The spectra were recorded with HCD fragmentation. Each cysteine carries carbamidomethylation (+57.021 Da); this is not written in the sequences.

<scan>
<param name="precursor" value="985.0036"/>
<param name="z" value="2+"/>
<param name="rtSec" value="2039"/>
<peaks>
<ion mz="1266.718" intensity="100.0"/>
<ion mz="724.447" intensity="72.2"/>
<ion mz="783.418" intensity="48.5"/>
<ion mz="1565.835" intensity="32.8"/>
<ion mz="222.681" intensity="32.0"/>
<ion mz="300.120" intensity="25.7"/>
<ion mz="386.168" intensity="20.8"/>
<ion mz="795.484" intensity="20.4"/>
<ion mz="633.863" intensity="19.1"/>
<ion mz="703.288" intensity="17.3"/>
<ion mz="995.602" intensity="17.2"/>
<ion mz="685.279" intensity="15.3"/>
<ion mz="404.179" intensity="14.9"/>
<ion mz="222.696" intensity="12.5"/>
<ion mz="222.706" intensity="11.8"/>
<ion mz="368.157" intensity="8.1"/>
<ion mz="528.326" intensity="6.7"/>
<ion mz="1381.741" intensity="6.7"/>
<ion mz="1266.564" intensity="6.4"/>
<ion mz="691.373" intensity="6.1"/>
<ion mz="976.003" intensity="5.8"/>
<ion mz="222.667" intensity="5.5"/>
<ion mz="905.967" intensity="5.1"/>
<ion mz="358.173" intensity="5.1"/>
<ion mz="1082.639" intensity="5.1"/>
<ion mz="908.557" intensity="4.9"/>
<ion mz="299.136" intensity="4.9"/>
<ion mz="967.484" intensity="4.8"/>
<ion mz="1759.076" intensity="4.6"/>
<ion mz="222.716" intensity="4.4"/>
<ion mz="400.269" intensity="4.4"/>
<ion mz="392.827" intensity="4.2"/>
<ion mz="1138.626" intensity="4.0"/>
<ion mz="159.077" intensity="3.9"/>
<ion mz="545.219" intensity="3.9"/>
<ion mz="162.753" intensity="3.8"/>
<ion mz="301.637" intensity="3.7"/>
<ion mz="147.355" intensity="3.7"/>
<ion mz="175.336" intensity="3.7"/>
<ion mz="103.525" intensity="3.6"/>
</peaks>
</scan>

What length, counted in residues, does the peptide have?
Peptide length = 20 residues.

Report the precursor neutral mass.
1967.993 Da, calculated as (m/z − 1.00728) × 2.

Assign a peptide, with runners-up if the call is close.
{"SATGSPSDPSSSLAPVQRPK": "confident"}

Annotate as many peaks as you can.
  400.27 y3 +RPK
  528.33 y4 +Q
  724.45 y6 +PV
  795.48 y7 +A
  908.56 y8 +L
  995.60 y9 +S
  1082.64 y10 +S
  1266.72 y12 +PS
  633.86 y12++
  1381.74 y13 +D
  691.37 y13++
  1565.84 y15 +PS
  783.42 y15++
  905.97 y18++ +TGS
  159.08 b2 +SA
  404.18 b5 +TGS
  703.29 b8 +PSD
  299.14 b4-H2O
  386.17 b5-H2O
  685.28 b8-H2O
  976.00 p-H2O++
  300.12 int PSD